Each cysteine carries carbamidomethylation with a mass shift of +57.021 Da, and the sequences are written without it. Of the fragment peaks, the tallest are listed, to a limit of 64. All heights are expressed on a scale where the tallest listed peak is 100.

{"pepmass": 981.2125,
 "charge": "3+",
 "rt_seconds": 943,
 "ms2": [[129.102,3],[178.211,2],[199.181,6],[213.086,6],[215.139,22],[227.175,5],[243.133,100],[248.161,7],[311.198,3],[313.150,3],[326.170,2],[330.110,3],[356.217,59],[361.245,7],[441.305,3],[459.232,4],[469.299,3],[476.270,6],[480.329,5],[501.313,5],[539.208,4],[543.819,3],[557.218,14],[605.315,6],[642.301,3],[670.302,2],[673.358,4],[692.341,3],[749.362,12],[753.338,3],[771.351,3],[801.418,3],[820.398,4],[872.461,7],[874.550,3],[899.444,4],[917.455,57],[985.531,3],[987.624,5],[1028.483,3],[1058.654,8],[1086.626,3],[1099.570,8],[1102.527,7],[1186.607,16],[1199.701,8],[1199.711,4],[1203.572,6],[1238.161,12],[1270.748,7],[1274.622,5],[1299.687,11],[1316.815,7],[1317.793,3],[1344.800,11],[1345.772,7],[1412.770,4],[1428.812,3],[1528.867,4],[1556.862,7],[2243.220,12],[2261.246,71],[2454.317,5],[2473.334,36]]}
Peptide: LELLPDPLLRPSPLLATGQPAGSEDLTK
Estimated confidence: 99%
Modifications: none
Chemical formula: C132H221N33O42
Calculated monoisotopic mass: 2940.6172 Da
Share of listed intensity explained: 74%
Bonds covered: 16 of 27
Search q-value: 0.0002
Fragment assignments: 248.16 y2 +TK, 361.25 y3 +L, 476.27 y4 +D, 605.32 y5 +E, 692.34 y6 +S, 749.36 y7 +G, 820.40 y8 +A, 917.46 y9 +P, 459.23 y9++, 1102.53 y11 +GQ, 1203.57 y12 +T, 1274.62 y13 +A, 2261.25 y22, 2473.33 y24 +PD, 243.13 b2 +LE, 356.22 b3 +L, 469.30 b4 +L, 1344.80 b12, 129.10 y1-H2O, 899.44 y9-H2O, 1028.48 y10-NH3, 2243.22 y22-H2O, 215.14 a2, 441.31 a4, 199.18 internal LL-CO, 213.09 internal PD, 227.18 internal LL, 313.15 internal PAGS, 326.17 internal LPD, 480.33 internal PLLR, 557.22 internal PAGSED

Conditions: Sample conditions: material: cells. Digestion enzyme: trypsin. The measurements were made on Orbitrap Fusion Lumos.